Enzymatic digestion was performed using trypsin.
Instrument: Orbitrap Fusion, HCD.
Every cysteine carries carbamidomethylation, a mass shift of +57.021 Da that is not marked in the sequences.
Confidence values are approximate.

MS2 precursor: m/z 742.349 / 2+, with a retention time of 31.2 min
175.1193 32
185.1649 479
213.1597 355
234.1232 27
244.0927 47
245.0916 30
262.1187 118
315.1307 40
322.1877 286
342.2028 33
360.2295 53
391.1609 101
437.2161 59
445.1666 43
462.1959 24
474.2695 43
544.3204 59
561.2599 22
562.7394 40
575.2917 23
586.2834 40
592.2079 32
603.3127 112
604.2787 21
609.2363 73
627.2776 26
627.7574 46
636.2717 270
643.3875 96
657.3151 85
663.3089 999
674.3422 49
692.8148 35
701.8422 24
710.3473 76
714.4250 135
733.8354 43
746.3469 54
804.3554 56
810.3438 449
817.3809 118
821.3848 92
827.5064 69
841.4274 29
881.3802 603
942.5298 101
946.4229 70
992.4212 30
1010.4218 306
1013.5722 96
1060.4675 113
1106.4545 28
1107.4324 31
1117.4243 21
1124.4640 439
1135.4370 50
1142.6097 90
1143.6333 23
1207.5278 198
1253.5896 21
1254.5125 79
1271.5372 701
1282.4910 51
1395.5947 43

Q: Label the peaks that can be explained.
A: 175.1193: y1 +R, 322.1877: y2 +F, 437.2161: y3 +D, 663.3089: y5 +PE, 810.3438: y6 +M(ox), 881.3802: y7 +A, 1010.4218: y8 +E, 1124.4640: y9 +N, 562.7394: y9²⁺, 1271.5372: y10 +F, 636.2717: y10²⁺, 692.8148: y11²⁺ +I, 213.1597: b2 +VI, 360.2295: b3 +F, 474.2695: b4 +N, 603.3127: b5 +E, 674.3422: b6 +A, 821.3848: b7 +M(ox), 746.3469: y6-CH4SO, 817.3809: y7-CH4SO, 946.4229: y8-CH4SO, 992.4212: y8-H2O, 1060.4675: y9-CH4SO, 1106.4545: y9-H2O, 1107.4324: y9-NH3, 1254.5125: y10-NH3, 627.7574: y10-NH3²⁺, 586.2834: b5-NH3, 657.3151: b6-NH3, 804.3554: b7-NH3, 185.1649: a2, 710.3473: precursor-CH4SO²⁺, 733.8354: precursor-NH3²⁺, 234.1232: internal-FN-CO, 244.0927: internal-NE, 262.1187: internal-FN, 315.1307: internal-NEA, 391.1609: internal-FNE, 462.1959: internal-FNEA

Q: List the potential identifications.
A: VIFNEAM(ox)PEDFR
Chance of being right: 99%
Alternatives: -
Likely also present: VIEEADLAVQIQR (2+), giving 342.2028: b3, 544.3204: y4, 643.3875: y5, 714.4250: y6, 827.5064: y7, 841.4274: b8, 942.5298: y8, 1013.5722: y9, 1142.6097: y10